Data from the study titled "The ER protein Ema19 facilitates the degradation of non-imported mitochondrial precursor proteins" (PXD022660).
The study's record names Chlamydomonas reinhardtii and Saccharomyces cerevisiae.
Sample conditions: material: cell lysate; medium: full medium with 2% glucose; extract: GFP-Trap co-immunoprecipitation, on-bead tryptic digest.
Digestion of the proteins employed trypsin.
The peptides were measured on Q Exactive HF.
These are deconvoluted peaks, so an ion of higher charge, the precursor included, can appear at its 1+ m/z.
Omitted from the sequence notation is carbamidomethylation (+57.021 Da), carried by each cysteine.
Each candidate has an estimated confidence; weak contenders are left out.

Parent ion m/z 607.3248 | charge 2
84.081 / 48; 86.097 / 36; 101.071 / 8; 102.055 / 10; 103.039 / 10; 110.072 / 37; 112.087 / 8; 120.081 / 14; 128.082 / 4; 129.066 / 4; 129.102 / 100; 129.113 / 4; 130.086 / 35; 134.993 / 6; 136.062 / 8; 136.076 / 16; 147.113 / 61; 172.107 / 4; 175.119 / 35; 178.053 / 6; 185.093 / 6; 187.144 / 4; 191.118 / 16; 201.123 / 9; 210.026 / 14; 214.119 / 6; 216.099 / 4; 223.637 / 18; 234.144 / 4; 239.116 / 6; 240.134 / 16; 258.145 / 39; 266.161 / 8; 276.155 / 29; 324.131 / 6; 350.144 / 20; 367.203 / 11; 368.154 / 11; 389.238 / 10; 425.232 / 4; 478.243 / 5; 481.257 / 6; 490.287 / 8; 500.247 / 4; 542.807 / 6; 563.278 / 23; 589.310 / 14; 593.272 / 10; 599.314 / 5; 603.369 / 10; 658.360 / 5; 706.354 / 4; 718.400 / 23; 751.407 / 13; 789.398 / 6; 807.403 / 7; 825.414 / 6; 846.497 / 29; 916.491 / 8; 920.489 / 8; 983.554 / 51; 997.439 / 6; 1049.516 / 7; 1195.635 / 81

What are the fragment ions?
- y1 +K, 147.113
- y2 +E, 276.155
- y3 +I, 389.238
- y4 +T, 490.287
- y5 +L, 603.369
- y6 +D, 718.400
- y7 +K, 846.497
- y8 +H, 983.554
- y9(2+) +T, 542.807
- b3 +ETH, 368.154
- b7, 825.414
- y1-18, 129.102
- y1-17, 130.086
- y2-18, 258.145
- b3-18, 350.144
- b4-18, 478.243
- b5-18, 593.272
- b6-18, 706.354
- b7-18, 807.403
- b8-18, 920.489
- b9-18, 1049.516
- a1, 102.055
- internal-TH, 239.116
- internal-HK, 266.161
- Imm-K-17, 84.081
- Imm-L/I, 86.097
- Imm-H, 110.072

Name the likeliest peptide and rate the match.
ETHKDLTIEK - 0.99

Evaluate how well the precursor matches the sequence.
Calculation gives m/z 607.3248, hence an error of 0.0 ppm.

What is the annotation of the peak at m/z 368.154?
m/z 368.154 is assigned as b3, that is, the first 3 residues (ETH), charge 1+.